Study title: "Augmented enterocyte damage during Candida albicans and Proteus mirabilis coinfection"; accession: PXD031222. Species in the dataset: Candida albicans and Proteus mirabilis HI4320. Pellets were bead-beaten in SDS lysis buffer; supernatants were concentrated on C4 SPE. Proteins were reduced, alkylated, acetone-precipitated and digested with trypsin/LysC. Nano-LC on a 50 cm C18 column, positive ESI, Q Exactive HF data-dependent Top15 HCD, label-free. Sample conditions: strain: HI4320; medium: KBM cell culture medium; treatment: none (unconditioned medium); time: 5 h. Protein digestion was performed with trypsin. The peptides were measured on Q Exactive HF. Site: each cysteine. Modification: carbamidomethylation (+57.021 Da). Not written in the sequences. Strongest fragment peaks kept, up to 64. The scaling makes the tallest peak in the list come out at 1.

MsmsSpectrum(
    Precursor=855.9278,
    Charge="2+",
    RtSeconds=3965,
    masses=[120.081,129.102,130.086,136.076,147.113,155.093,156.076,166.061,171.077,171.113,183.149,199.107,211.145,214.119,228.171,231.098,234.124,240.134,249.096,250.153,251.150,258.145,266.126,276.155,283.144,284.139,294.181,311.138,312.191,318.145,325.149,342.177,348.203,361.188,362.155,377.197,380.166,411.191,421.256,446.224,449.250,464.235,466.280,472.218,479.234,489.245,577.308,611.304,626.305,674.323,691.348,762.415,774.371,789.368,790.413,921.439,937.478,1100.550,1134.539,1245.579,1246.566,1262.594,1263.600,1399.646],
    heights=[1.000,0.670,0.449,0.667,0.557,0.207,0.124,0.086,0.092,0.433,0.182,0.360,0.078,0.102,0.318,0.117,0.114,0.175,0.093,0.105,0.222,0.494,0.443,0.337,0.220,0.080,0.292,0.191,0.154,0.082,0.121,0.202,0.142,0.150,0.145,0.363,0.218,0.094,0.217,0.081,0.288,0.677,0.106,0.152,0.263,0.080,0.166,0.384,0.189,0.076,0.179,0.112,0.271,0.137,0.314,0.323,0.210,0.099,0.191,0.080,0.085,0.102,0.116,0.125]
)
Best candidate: TPIHQNVFYFSTEK
P(correct): 0.99
Close rivals: n/a
Molecular formula: C80H115N19O23
Intensity explained: 82%
Bond coverage: 12 of 13
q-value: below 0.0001
Source protein: DNA gyrase subunit B (gyrB, B4F0U8)
Position in protein: 234-247
Species: Proteus mirabilis
Observed mass: 1709.841 Da
Order not fixed by the main ion series: T1-P2
Annotation: 120.081 -> Imm-F | 464.235 -> y4+ | 129.102 -> y1-H2O+ | 136.076 -> Imm-Y | 147.113 -> y1+ | 258.145 -> y2-H2O+ | 130.086 -> y1-NH3+ | 266.126 -> int. HQ | 171.113 -> a2+ | 611.304 -> y5+ | 377.197 -> y3+ | 199.107 -> b2+ | 276.155 -> y2+ | 921.439 -> y7+ | 790.413 -> b7+ | 294.181 -> b3-H2O+ | 449.250 -> b4+ | 774.371 -> y6+ | 479.234 -> int. HQNV | 251.150 -> int. IH | 283.144 -> int. FY-CO | 380.166 -> int. HQN | 421.256 -> a4+ | 937.478 -> b8+ | 342.177 -> int. QNV | 311.138 -> int. FY | 1134.539 -> y9+ | 183.149 -> int. PI-CO | 691.348 -> b6+ | 577.308 -> b5+ | 312.191 -> b3+ | 361.188 -> int. NVF | 348.203 -> int. PIH | 1399.646 -> y11+ | 231.098 -> int. TE | 1263.600 -> y10+ iso1 | 1262.594 -> y10+ | 214.119 -> int. NV | 1100.550 -> b9+ | 446.224 -> y4-H2O+ | 489.245 -> int. QNVF | 1245.579 -> y10-NH3+ | 211.145 -> int. PI | 674.323 -> b6-NH3+